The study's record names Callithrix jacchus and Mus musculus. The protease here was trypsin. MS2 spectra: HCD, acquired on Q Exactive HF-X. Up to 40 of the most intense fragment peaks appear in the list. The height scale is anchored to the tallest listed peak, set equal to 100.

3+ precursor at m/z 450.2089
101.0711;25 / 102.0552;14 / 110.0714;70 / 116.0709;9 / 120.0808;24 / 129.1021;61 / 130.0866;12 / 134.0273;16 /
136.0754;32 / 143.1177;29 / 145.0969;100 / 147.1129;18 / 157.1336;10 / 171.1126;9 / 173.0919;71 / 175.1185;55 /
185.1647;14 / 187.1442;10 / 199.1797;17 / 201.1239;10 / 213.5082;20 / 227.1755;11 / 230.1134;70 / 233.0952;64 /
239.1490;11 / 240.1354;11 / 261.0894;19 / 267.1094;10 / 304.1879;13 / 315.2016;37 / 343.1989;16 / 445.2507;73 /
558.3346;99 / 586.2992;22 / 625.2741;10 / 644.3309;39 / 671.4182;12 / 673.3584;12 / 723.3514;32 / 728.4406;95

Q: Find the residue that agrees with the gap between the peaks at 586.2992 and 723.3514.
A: Observed 137.0522, residue mass 137.0589, matched to histidine (H).

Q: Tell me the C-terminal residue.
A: Arginine (R)

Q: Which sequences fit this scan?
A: VC(+58.01)VEHHTFYR (0.99)

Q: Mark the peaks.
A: {"Imm-E": 102.0552, "Imm-H": 110.0714, "Imm-F": 120.0808, "Imm-Y": 136.0754, "y1": 175.1185, "a2": 233.0952, "b2": 261.0894, "y4": 586.2992, "y9^2+": 625.2741, "y5": 723.3514}

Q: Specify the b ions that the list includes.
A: b2.

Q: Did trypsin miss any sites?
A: No.